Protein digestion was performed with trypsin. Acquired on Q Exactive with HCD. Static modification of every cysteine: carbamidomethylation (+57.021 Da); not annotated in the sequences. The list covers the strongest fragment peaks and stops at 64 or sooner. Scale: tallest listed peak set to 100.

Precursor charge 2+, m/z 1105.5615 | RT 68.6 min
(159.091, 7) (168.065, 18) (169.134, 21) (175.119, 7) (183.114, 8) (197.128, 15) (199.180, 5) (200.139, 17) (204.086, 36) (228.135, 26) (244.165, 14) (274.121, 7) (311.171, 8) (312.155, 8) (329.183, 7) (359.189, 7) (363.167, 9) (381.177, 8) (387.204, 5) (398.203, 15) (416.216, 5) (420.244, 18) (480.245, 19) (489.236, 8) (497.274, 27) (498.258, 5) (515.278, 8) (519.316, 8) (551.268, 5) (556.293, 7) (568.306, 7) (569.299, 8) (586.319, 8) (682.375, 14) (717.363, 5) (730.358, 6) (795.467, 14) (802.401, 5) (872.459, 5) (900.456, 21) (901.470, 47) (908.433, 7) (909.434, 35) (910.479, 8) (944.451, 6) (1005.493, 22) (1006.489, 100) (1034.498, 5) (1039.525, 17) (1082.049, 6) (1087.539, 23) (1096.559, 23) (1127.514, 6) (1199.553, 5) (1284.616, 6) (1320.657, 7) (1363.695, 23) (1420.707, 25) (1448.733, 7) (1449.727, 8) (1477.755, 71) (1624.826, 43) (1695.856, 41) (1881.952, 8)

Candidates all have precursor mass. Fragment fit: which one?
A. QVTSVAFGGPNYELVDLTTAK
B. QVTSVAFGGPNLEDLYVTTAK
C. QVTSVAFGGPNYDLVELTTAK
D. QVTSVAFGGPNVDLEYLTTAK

Answer: B, QVTSVAFGGPNLEDLYVTTAK. Matching the b and y ions to the spectrum gives 12 for A, 17 for B, 13 for C and 12 for D.

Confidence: 0.90
Assigned peaks: [(200.14, "a2"), (228.14, "b2"), (311.17, "b3-H2O"), (312.16, "b3-NH3"), (329.18, "b3"), (359.19, "internal-TSVA"), (398.20, "b4-H2O"), (416.22, "b4"), (420.24, "y4"), (497.27, "b5-H2O"), (498.26, "b5-NH3"), (515.28, "b5"), (519.32, "y5"), (568.31, "b6-H2O"), (569.30, "b6-NH3"), (586.32, "b6"), (682.38, "y6"), (795.47, "y7"), (910.48, "y8"), (1039.53, "y9"), (1096.56, "precursor-H2O^2+"), (1363.70, "y12"), (1420.71, "y13"), (1477.76, "y14"), (1624.83, "y15"), (1695.86, "y16"), (1881.95, "y18")]